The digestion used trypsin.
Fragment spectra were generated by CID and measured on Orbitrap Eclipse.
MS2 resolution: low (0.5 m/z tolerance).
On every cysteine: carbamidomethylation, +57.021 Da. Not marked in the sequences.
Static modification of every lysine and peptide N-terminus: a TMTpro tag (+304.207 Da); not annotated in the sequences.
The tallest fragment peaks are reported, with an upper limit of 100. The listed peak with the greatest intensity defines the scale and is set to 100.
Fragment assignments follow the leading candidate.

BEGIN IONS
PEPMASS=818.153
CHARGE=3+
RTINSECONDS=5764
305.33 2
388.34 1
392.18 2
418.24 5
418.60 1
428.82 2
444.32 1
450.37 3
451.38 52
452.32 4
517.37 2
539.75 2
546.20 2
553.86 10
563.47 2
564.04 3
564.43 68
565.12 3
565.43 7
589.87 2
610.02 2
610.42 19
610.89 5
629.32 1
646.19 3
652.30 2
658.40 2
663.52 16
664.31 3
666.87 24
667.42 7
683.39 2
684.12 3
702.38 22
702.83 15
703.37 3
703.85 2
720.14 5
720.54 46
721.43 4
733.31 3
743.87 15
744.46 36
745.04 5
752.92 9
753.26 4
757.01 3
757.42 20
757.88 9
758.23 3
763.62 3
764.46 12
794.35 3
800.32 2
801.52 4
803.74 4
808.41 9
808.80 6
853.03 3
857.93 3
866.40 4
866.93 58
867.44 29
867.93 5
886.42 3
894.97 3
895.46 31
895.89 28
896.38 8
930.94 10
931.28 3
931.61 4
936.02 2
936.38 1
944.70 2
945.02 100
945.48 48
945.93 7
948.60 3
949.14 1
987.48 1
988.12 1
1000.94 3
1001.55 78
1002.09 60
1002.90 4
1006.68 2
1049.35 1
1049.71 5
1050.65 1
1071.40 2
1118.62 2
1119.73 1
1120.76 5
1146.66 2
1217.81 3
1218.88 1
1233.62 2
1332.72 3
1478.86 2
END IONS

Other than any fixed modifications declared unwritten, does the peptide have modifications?
No reportable modification.

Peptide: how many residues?
Its length is 17 residues.

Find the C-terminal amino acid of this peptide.
Lysine, i.e. K.

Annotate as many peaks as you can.
451.38 [y1], 564.43 [y2], 663.52 [y3], 720.54 [y4], 948.60 [y6], 1049.71 [y7], 1120.76 [y8], 418.24 [b1], 652.30 [b3], 553.86 [b7++], 610.42 [b8++], 1332.72 [b9], 666.87 [b9++], 702.83 [b10++], 752.92 [b11++], 866.93 [b13++], 895.46 [b14++], 945.02 [b15++], 1001.55 [b16++], 931.61 [y6-NH3], 743.87 [b11-H2O++], 808.41 [b12-H2O++], 452.32 [y1 M+1], 721.43 [y4 M+1], 1050.65 [y7 M+1]

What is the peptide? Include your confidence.
LPHYAGYLIATEVGVLK
How sure: 0.99

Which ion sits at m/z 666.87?
Ion b9++ is the peak at m/z 666.87: the first 9 residues (LPHYAGYLI), charge 2+.

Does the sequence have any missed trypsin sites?
No.

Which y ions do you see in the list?
y1, y2, y3, y4, y6, y7 and y8.